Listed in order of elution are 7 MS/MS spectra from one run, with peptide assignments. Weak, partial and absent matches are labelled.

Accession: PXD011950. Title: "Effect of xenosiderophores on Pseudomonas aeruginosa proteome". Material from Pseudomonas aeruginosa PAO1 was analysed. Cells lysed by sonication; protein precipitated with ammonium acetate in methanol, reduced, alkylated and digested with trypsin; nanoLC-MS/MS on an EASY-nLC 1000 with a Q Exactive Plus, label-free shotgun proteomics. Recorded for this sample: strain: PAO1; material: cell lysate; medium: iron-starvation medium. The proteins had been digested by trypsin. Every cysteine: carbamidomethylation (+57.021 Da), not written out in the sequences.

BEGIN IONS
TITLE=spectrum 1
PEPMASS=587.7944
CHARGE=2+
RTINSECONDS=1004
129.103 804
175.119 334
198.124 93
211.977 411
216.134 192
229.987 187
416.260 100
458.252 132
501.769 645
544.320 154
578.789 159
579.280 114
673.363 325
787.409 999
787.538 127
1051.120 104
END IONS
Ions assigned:
| m/z | ion |
|---|---|
| 175.12 | y1 +R |
| 416.26 | y3 +LQ |
| 544.32 | y4 +Q |
| 673.36 | y5 +E |
| 787.41 | y6 +N |
| 458.25 | y7^2+ +K |
| 501.77 | y8^2+ +S |
| 578.79 | parent-H2O^2+ |
| 579.28 | parent-NH3^2+ |
| 198.12 | int. SK-H2O |
| 216.13 | int. SK |
Candidate: GDSKNEQLQR 99%
Precursor error: +0.4 ppm | Explained intensity: 67% | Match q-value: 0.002

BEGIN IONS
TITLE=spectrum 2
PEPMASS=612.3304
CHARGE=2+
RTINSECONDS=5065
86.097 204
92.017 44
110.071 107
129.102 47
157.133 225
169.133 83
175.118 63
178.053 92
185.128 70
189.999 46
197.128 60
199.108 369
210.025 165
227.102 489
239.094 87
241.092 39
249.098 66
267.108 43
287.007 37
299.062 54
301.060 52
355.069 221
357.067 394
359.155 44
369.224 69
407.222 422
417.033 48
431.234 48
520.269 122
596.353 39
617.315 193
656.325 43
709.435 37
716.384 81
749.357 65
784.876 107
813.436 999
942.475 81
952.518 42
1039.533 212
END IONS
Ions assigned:
| m/z | ion |
|---|---|
| 175.12 | y1 +R |
| 431.23 | y3 +QQ |
| 617.32 | y4 +W |
| 716.38 | y5 +V |
| 813.44 | y6 +P |
| 407.22 | y6^2+ |
| 942.48 | y7 +E |
| 1039.53 | y8 +P |
| 520.27 | y8^2+ |
| 185.13 | b2 +AL |
| 157.13 | a2 |
| 169.13 | int. PV-CO |
| 197.13 | int. PV |
| 199.11 | int. PE-CO |
| 227.10 | int. PE |
| 86.10 | immonium L/I |
Candidate: ALPEPVWQQR 99%
Precursor error: +0.3 ppm | Explained intensity: 65% | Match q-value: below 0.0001

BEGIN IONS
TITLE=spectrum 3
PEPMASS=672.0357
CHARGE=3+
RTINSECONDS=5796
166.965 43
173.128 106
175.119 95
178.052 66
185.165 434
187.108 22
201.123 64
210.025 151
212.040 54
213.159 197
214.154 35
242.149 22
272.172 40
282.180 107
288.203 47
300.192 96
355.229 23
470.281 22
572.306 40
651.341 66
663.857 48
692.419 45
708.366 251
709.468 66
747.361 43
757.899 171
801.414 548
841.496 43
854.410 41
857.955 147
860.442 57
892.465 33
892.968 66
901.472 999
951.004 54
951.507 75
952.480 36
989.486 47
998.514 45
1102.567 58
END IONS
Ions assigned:
| m/z | ion |
|---|---|
| 175.12 | y1 +R |
| 572.31 | y10^2+ |
| 651.34 | y12^2+ +SA |
| 708.37 | y13^2+ +N |
| 757.90 | y14^2+ +V |
| 801.41 | y15^2+ +S |
| 857.96 | y16^2+ +L |
| 901.47 | y17^2+ +S |
| 951.00 | y18^2+ +V |
| 213.16 | b2 +LV |
| 300.19 | b3 +S |
| 998.51 | y8-NH3 |
| 892.47 | y17-H2O^2+ |
| 892.97 | y17-NH3^2+ |
| 282.18 | b3-H2O |
| 185.17 | a2 |
| 173.13 | int. SL-CO |
| 187.11 | int. VS |
| 201.12 | int. SL |
| 951.51 | y18^2+ M+1 |
Candidate: LVSLSVNSAGAPRPYPVMR 99%
Precursor error: +1.1 ppm | Explained intensity: 79% | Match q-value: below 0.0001

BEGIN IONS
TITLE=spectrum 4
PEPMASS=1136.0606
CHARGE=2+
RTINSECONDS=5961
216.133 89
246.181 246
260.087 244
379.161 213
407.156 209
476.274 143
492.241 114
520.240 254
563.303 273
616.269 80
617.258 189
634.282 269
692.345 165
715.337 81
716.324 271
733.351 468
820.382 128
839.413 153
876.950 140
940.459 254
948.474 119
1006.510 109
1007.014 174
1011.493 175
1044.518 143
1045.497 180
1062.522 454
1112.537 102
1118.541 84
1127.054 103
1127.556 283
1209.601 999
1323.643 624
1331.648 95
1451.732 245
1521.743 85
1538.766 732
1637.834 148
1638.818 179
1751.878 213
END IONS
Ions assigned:
| m/z | ion |
|---|---|
| 246.18 | y2 +VK |
| 476.27 | y4 +TE |
| 563.30 | y5 +S |
| 692.35 | y6 +E |
| 839.41 | y7 +F |
| 940.46 | y8 +T |
| 1011.49 | y9 +A |
| 1112.54 | y10 +T |
| 1209.60 | y11 +P |
| 1323.64 | y12 +N |
| 1451.73 | y13 +K |
| 1538.77 | y14 +S |
| 1637.83 | y15 +V |
| 1751.88 | y16 +N |
| 1006.51 | y18^2+ +FL |
| 260.09 | b3 +SGD |
| 407.16 | b4 +F |
| 520.24 | b5 +L |
| 634.28 | b6 +N |
| 733.35 | b7 +V |
| 820.38 | b8 +S |
| 948.47 | b9 +K |
| 1062.52 | b10 +N |
| 1331.65 | b13 +PTA |
| 1521.74 | y14-NH3 |
| 616.27 | b6-H2O |
| 617.26 | b6-NH3 |
| 715.34 | b7-H2O |
| 716.32 | b7-NH3 |
| 1044.52 | b10-H2O |
| 1045.50 | b10-NH3 |
| 379.16 | a4 |
| 492.24 | a5 |
| 1127.05 | parent-H2O^2+ |
| 1127.56 | parent-NH3^2+ |
| 216.13 | int. SK |
| 1007.01 | y18^2+ M+1 |
Candidate: SGDFLNVSKNPTATFESTEVK 99%
Precursor error: -0.0 ppm | Explained intensity: 96% | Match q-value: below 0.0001

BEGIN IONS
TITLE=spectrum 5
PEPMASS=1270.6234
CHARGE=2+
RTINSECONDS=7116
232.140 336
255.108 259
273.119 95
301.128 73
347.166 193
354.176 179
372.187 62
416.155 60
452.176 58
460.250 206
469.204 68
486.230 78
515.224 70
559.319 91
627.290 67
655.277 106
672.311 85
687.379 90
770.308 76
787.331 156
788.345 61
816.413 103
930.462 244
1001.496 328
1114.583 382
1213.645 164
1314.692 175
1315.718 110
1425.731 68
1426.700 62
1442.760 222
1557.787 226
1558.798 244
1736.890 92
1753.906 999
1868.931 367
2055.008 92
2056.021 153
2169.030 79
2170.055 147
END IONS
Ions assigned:
| m/z | ion |
|---|---|
| 232.14 | y2 +GR |
| 347.17 | y3 +D |
| 460.25 | y4 +I |
| 559.32 | y5 +V |
| 687.38 | y6 +Q |
| 816.41 | y7 +E |
| 930.46 | y8 +N |
| 1001.50 | y9 +A |
| 1114.58 | y10 +L |
| 1213.65 | y11 +V |
| 1314.69 | y12 +T |
| 1442.76 | y13 +Q |
| 1557.79 | y14 +D |
| 1753.91 | y16 +PV |
| 1868.93 | y17 +D |
| 2055.01 | y18 +W |
| 273.12 | b3 +NGT |
| 372.19 | b4 +V |
| 486.23 | b5 +N |
| 672.31 | b6 +W |
| 787.33 | b7 +D |
| 1425.73 | y13-NH3 |
| 1736.89 | y16-NH3 |
| 255.11 | b3-H2O |
| 354.18 | b4-H2O |
| 469.20 | b5-NH3 |
| 655.28 | b6-NH3 |
| 770.31 | b7-NH3 |
| 301.13 | int. NW |
| 416.16 | int. NWD |
| 515.22 | int. VNWD |
| 1558.80 | y14 M+1 |
| 2056.02 | y18 M+1 |
Candidate: NGTVNWDPVDQTVLANEQVIDGR 99%
Precursor error: +0.8 ppm | Explained intensity: 91% | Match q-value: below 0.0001

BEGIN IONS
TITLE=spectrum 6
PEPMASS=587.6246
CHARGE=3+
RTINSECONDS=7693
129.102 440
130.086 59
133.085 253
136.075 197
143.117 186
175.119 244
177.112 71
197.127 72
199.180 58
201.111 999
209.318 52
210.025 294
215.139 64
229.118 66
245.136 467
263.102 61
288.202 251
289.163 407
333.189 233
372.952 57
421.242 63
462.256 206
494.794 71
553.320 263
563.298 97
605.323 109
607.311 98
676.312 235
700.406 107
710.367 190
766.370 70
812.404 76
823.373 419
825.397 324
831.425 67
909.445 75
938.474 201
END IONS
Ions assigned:
| m/z | ion |
|---|---|
| 462.26 | y4 |
| 563.30 | y5 +T |
| 710.37 | y6 +F |
| 825.40 | y7 +D |
| 938.47 | y8 +L |
| 676.31 | b6 |
| 823.37 | b7 +F |
| 129.10 | y1-H2O |
| 130.09 | y1-NH3 |
Candidate: KPMDFGFLDFTSLDK 90%
Precursor error: +1.6 ppm | Explained intensity: 30% | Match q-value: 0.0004

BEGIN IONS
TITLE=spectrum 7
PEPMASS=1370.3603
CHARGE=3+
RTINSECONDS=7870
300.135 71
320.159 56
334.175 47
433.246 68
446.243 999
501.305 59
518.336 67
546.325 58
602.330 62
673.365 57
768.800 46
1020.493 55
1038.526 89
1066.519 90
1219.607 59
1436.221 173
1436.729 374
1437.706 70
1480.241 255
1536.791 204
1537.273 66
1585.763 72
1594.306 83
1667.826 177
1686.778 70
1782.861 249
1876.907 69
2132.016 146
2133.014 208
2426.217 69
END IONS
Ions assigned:
| m/z | ion |
|---|---|
| 446.24 | y4 |
| 602.33 | y6 +GV |
| 673.37 | y7 +A |
| 1219.61 | y12 |
| 2132.02 | y20 |
| 1066.52 | y20^2+ |
| 1436.22 | y27^2+ |
| 546.33 | b5 |
| 1038.53 | b9 |
| 1782.86 | b33^2+ |
| 1020.49 | b9-H2O |
| 1436.73 | b26-H2O^2+ |
| 1480.24 | b27-H2O^2+ |
| 1536.79 | b28-H2O^2+ |
| 1537.27 | b28-NH3^2+ |
| 300.14 | int. PMA |
| 320.16 | int. YGV |
| 334.18 | int. LYG |
| 433.25 | int. LYGV |
| 2133.01 | y20 M+1 |
Candidate: LLYGVTEFDLSPDTLLTVGAQYQHIDSITNMAGVPMAK 60%; something unlisted 40%